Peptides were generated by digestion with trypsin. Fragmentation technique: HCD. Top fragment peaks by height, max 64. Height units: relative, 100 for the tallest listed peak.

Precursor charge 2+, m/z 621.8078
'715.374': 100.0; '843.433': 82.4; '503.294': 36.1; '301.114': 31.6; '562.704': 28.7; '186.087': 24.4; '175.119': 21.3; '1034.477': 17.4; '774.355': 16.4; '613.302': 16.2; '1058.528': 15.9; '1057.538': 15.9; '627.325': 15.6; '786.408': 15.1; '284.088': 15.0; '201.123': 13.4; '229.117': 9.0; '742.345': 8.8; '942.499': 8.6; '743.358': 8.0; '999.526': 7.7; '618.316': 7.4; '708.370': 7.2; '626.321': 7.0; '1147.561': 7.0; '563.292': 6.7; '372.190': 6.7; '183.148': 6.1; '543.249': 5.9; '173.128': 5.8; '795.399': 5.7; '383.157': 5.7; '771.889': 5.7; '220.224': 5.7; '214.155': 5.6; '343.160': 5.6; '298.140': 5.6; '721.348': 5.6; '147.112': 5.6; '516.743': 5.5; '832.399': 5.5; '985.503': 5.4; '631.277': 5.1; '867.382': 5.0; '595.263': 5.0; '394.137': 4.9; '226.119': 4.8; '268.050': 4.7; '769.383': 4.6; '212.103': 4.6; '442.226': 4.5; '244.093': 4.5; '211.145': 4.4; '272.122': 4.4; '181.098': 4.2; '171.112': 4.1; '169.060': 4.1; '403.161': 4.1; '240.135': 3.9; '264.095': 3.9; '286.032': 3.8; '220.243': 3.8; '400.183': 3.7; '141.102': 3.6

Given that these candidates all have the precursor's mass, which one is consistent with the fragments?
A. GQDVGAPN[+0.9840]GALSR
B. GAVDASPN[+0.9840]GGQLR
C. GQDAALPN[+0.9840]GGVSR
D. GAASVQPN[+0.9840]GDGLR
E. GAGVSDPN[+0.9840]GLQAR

Choose A, GQDVGAPN[+0.9840]GALSR. Matching the b and y ions to the spectrum gives 10 for A, 2 for B, 5 for C, 1 for D and 4 for E.

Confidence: 0.99
Assignments: 169.06 b2-NH3; 173.13 internal-LS-CO; 175.12 y1; 186.09 b2; 201.12 internal-LS; 226.12 internal-GAP; 244.09 internal-QD; 272.12 internal-DVG; 284.09 b3-NH3; 301.11 b3; 343.16 internal-QDV; 372.19 a4; 383.16 b4-NH3; 400.18 b4; 503.29 y5; 618.32 y6; 715.37 y7; 769.38 y8-NH3; 786.41 y8; 843.43 y9; 942.50 y10